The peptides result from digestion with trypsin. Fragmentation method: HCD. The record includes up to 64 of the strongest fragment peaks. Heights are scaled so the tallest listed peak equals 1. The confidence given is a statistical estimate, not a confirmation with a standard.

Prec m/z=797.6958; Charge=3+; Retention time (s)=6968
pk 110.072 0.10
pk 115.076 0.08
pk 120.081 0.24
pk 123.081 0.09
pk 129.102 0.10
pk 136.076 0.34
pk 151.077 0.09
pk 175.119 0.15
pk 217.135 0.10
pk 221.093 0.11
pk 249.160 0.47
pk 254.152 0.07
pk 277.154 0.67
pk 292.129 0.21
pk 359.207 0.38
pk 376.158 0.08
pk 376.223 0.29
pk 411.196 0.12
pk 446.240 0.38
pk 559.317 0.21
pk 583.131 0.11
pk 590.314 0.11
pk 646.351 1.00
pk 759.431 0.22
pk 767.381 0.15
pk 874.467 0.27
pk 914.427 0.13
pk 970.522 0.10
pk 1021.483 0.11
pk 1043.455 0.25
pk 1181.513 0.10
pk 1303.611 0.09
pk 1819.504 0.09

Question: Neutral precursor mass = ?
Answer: It is 2390.066 Da, since (m/z − 1.00728) × 3 gives that value.

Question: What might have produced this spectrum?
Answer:
- IYVVDPFSEC(+57.02)C(+57.02)M(+15.99)DISLSPSR [confident]

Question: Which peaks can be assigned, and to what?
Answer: 120.081 (immonium F); 136.076 (immonium Y); 175.119 (y1); 249.160 (a2); 277.154 (b2); 359.207 (y3); 376.223 (b3); 446.240 (y4); 559.317 (y5); 583.131 (int. C(+57.02)C(+57.02)M(+15.99)D); 590.314 (b5); 646.351 (y6); 759.431 (y7); 874.467 (y8); 1021.483 (y9); 1181.513 (y10)

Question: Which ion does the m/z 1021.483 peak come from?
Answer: It is y9 at m/z 1021.483: the last 9 residues (MDISLSPSR), charge 1+.

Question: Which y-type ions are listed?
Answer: y1, y3, y4, y5, y6, y7, y8, y9 and y10.

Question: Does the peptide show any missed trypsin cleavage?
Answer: There are none.

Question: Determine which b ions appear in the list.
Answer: b2, b3 and b5.